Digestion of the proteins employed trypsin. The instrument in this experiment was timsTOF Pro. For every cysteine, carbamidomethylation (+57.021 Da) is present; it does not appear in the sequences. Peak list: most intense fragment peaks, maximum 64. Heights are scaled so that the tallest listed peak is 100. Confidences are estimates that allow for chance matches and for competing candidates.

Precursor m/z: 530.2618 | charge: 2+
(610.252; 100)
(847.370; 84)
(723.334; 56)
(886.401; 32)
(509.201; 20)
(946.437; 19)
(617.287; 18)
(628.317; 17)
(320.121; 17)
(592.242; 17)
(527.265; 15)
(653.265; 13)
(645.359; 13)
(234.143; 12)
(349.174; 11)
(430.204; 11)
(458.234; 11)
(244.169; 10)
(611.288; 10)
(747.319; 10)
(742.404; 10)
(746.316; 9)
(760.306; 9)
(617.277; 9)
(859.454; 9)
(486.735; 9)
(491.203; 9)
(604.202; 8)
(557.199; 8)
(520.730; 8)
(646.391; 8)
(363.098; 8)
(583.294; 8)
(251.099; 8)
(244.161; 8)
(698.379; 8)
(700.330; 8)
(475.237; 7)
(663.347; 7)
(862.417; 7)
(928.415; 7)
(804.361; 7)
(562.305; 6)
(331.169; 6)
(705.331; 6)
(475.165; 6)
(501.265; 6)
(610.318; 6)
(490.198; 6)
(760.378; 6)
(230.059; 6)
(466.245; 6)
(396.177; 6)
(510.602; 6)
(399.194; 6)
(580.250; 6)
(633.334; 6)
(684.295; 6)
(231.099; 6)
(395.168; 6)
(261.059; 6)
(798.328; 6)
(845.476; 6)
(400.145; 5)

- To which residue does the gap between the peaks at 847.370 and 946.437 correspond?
  It works out to 99.067, which fits valine (V) (residue mass 99.068).

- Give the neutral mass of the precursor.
  1058.509 Da, i.e. (m/z − 1.00728) × 2.

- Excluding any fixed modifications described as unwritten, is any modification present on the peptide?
  No, nothing to report.

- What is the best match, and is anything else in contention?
  LVTEDEEPK
Est. probability: 99%
Competing matches: none close

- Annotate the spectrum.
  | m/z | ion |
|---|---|
| 244.169 | y2 |
| 617.277 | y5 |
| 746.316 | y6 |
| 847.370 | y7 |
| 928.415 | y8-H2O |
| 946.437 | y8 |
Probable co-eluting peptide: SSYITCDSK [z=2] - y2 234.143, y3 349.174, y4 509.201, y5 610.252, y6 723.334, y7 886.401